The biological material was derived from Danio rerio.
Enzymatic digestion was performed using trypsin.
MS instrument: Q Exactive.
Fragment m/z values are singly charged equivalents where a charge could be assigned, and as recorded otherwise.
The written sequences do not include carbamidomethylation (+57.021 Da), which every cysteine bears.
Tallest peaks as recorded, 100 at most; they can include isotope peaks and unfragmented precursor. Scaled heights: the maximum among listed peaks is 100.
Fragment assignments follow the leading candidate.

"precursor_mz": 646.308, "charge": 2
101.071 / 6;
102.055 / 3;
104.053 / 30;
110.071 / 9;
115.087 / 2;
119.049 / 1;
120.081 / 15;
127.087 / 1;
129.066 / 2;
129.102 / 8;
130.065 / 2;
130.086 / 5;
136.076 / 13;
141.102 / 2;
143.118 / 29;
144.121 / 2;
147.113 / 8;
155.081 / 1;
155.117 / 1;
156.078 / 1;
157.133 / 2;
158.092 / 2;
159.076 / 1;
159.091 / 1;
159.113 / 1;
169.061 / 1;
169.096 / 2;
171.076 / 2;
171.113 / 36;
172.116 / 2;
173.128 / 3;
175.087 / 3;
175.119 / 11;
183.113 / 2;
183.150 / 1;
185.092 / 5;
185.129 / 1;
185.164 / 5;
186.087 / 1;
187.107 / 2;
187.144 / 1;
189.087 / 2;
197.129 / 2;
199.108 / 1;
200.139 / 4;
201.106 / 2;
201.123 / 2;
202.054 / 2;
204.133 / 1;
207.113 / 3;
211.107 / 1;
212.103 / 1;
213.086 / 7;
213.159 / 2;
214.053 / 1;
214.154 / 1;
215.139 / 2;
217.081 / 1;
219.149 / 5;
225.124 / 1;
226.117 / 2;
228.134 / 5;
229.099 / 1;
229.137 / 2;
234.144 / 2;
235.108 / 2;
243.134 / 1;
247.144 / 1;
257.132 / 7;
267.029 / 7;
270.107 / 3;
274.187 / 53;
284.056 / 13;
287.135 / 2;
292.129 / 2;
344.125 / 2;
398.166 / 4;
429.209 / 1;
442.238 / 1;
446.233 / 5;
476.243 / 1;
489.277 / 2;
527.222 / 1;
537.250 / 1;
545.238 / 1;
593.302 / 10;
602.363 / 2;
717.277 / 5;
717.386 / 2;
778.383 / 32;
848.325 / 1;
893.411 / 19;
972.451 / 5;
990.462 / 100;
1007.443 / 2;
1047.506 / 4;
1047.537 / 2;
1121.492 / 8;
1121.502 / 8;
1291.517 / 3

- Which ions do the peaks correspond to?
  y1: 175.119
y2: 274.187
y4: 446.233
y5: 593.302
y7: 778.383
y8: 893.411
y9: 990.462
y10: 1121.502
b2: 171.113
y1-NH3: 158.092
y4-NH3: 429.209
y9-H2O: 972.451
a2: 143.118
internal PD-CO: 185.092
internal GQ: 186.087
internal MP-CO: 201.106
internal PD: 213.086
internal MP: 229.099
internal PDG: 270.107
internal MPD: 344.125
internal PDGQ: 398.166
internal PDGQF: 545.238
imm Q: 101.071
imm M: 104.053
imm F: 120.081
a2 M+1: 144.121
b2 M+1: 172.116

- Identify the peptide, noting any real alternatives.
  {"AVMPDGQFGDVR": "99%"}

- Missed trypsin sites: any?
  None present.

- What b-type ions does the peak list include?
  b2.

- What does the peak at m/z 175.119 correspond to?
  That peak, m/z 175.119, is y1: the last residue (R), charge 1+.